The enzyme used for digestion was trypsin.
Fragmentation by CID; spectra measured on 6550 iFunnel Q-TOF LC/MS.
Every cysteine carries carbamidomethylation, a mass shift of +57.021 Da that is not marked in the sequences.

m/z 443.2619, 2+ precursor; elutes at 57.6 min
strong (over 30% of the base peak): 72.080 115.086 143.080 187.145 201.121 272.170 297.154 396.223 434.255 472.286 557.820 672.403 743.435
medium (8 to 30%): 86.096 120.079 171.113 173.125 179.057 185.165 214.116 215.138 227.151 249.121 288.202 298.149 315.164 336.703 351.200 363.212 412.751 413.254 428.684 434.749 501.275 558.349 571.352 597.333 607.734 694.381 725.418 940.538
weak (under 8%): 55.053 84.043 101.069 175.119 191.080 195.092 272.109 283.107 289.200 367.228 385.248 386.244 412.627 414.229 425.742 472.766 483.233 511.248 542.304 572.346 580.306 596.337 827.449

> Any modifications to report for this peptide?
No, none.

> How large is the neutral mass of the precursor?
Computed: 884.509 Da. Method: (m/z − 1.00728) × 2.

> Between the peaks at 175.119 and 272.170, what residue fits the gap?
The residue matching the gap of 97.051 is proline (P), residue mass 97.053.

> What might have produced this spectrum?
VSQVSLPR 0.95

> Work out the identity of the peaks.
b_3-H2O 297.154
imm. V 72.080
y_4 472.286
b_4-H2O 396.223
y_2 272.170
prec-H2O++ 434.255
y_5 571.352
b_3 315.164
b_7-NH3 694.381
imm. L/I 86.096
prec-NH3++ 434.749
b_6-NH3 597.333
b_5 501.275
y_1 175.119
y_3 385.248
imm. Q-NH3 84.043
b_4 414.229
b_6-H2O 596.337
imm. Q 101.069